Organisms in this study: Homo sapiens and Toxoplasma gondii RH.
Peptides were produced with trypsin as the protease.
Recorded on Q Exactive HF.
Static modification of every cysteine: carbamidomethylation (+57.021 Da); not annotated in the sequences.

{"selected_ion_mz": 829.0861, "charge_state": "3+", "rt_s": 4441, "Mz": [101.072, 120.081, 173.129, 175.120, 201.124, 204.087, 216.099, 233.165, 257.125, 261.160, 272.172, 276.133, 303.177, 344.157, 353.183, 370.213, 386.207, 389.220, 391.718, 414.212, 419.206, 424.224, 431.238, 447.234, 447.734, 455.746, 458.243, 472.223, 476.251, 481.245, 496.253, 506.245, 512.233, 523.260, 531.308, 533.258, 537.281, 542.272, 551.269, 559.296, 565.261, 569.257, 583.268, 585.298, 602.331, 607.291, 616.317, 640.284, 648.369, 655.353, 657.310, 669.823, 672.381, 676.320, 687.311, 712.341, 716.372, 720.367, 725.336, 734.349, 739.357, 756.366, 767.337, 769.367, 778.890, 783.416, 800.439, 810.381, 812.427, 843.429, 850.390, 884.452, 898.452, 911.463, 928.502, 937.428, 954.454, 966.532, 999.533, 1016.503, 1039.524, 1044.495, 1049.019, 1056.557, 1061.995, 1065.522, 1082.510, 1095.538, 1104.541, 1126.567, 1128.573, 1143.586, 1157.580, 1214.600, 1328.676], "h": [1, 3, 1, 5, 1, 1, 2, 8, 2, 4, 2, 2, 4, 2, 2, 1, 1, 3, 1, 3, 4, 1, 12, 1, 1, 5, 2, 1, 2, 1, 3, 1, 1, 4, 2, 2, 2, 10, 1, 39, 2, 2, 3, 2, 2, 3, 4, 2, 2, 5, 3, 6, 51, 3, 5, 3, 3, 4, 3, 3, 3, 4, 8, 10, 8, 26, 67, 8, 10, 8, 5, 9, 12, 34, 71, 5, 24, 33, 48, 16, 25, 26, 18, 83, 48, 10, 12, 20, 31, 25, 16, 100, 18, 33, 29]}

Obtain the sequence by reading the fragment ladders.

Precursor neutral mass is 2484.236 Da (m/z 829.0861, charge state 3+).

y ions, from the C-terminus, starting at water plus a proton (19.018):
y1 175.120: +156.102 = R
y2 303.177: +128.057 = Q
y3 431.238: +128.061 = Q
y4 559.296: +128.058 = Q
y5 672.381: +113.085 = L/I
y6 800.439: +128.058 = Q
y7 928.502: +128.063 = Q
y8 999.533: +71.031 = A
y9 1056.557: +57.024 = G
y10 1143.586: +87.029 = S
y12 1328.676: +185.090 = a gap, perhaps A + N, or G + Q
Remaining mass between the last y ion and MH+: 1156.57 = a gap of unknown composition

For the b series, read from the N-terminus and start from a proton (1.007):
b2 261.160: +260.153 = a gap, perhaps F + L/I
b3 389.220: +128.060 = Q
b4 476.251: +87.031 = S
b? 783.416: +307.165 = a gap of unknown composition
b? 1044.495: +261.079 = a gap, perhaps C(+57.02) + T, or M(+15.99) + N
b? 1157.580: +113.085 = L/I
b? 1214.600: +57.020 = G

From b 1214.600, y 1143.586 and the neutral mass: 128.07 = Q

Putting the steps together: [gap 260.153]QS[gap 307.165][gap 261.079]LGQSGAQQLQQQR. This is not a full sequence. L is written for L/I.

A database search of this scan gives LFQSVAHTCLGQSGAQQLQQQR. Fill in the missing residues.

The gap of 260.153 is LF, calculated 260.152.
The gap of 307.165 is VAH, calculated 307.164.
The gap of 261.079 is TC(+57.02), calculated 261.078.
The whole peptide comes to 2484.229 Da, against 2484.236 measured.

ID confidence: high
Explained peaks:
175.120	y1
303.177	y2
431.238	y3
559.296	y4
672.381	y5
800.439	y6
928.502	y7
999.533	y8
1056.557	y9
1143.586	y10
1328.676	y12
1049.019	y19^2
261.160	b2
389.220	b3
476.251	b4
783.416	b7
1044.495	b9
1157.580	b10
1214.600	b11
414.212	y3-NH3
542.272	y4-NH3
655.353	y5-NH3
911.463	y7-NH3
1039.524	y9-NH3
1126.567	y10-NH3
1104.541	y20-NH3^2
458.243	b4-H2O
233.165	a2
1016.503	a9
216.099	int QS
257.125	int QQ
276.133	int FQ
344.157	int QSGA
386.207	int QSVA
512.233	int HTCL
101.072	Imm-Q
120.081	Imm-F